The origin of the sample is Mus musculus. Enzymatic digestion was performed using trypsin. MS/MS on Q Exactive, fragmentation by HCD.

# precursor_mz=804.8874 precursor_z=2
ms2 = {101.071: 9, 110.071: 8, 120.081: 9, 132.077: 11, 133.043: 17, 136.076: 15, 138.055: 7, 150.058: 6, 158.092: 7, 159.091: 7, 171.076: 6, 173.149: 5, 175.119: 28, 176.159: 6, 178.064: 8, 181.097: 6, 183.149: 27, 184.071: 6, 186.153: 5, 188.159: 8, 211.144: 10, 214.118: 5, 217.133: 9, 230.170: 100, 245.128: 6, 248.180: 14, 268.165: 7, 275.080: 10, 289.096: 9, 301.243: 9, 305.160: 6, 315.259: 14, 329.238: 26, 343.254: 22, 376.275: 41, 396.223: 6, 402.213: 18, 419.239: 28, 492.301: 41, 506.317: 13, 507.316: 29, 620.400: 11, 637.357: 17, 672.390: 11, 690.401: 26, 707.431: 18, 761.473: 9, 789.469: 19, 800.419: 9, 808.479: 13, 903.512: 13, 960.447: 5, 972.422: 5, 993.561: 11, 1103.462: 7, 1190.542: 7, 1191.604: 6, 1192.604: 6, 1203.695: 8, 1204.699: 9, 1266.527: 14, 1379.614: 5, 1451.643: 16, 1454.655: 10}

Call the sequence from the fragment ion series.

With m/z 804.8874 and charge 2+, the precursor has a neutral mass of 1607.760 Da.

y series, read from the C-terminus, starting from water plus a proton (19.018):
y1 175.119: +156.101 = R
y3 419.239: +244.120 = a gap, perhaps F + P, or L/I + M
y? 972.422: +553.183 = a gap, not read here
y? 1103.462: +131.040 = M
y? 1266.527: +163.065 = Y
Gap from the last y ion to MH+: 342.24 = L/I with the terminal +229.16

b fragments, read from the N-terminus, starting with one proton (1.007):
b1 343.254: +342.247 = L/I with the terminal +229.16
b2 506.317: +163.063 = Y
b3 637.357: +131.040 = M
b4 800.419: +163.062 = Y
b5 960.447: +160.028 = C(+57.02)
b7 1190.542: +230.095 = a gap, perhaps E + T, or M + V
From the last b ion up to MH+ less water: 400.21 = a gap, not read here

Combined: [+229.1629]-LYMYC[+57.0215][gap 230.095][gap 244.120]R. These steps give only the mass of each gap. Leu and Ile weigh the same, so both are written L.

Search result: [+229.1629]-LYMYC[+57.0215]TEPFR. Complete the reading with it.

230.095 Da is TE, whose residues add up to 230.090.
244.120 Da is PF, whose residues add up to 244.121.
Its calculated mass is 1607.768 Da, and the precursor gives 1607.760.

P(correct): 99%
Fragment matches:
immonium F 120.081
immonium C(cam) 133.043
immonium Y 136.076
y1-NH3 158.092
y1 175.119
whole tag 230.170
y2-NH3 305.160
a1 315.259
b1 343.254
y3-NH3 402.213
y3 419.239
b2 506.317
b3 637.357
b4 800.419
b5 960.447
y7 972.422
y8 1103.462
b7 1190.542
y9 1266.527